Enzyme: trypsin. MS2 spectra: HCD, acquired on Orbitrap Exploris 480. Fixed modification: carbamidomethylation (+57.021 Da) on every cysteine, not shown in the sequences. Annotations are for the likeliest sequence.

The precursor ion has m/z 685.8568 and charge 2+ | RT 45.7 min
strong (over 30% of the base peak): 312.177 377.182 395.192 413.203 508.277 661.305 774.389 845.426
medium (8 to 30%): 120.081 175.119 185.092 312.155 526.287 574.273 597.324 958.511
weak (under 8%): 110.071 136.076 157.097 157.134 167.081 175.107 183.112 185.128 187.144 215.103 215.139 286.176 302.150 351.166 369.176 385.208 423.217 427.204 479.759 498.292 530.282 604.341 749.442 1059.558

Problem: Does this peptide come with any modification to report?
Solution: Yes. To report: cyclisation to pyroglutamate on the N-terminus.

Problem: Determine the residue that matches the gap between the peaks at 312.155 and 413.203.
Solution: Between the peaks lies a gap of 101.048, matching threonine (T), for which the residue mass is 101.048.

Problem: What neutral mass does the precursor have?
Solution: In daltons, 1369.699, from (m/z − 1.00728) × 2.

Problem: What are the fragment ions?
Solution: 175.119 y1; 312.177 y2; 427.204 y3; 574.273 y4; 661.305 y5; 774.389 y6; 845.426 y7; 423.217 y7²⁺; 958.511 y8; 479.759 y8²⁺; 1059.558 y9; 530.282 y9²⁺; 312.155 b3; 413.203 b4; 526.287 b5; 597.324 b6; 395.192 b4-H2O; 508.277 b5-H2O; 183.112 a2; 385.208 a4; 498.292 a5; 157.134 internal LA-CO; 185.128 internal LA; 187.144 internal TL-CO; 215.139 internal TL; 286.176 internal TLA; 110.071 imm. H; 120.081 imm. F

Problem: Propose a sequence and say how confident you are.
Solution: (pyro)-QVTTLALSFDHR - very high

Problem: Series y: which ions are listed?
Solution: y1, y2, y3, y4, y5, y6, y7, y8 and y9.

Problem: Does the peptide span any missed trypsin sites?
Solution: It has none.

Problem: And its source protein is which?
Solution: Dihydrolipoamide acetyltransferase component of pyruvate dehydrogenase complex (C0Q91_16265, A0AB37XC47, Streptomyces albidoflavus), residues 444 to 455; the same sequence is also encoded elsewhere (other genes: 4).

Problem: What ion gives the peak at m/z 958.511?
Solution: At m/z 958.511: y8, corresponding to the last 8 residues (LALSFDHR), charge 1+.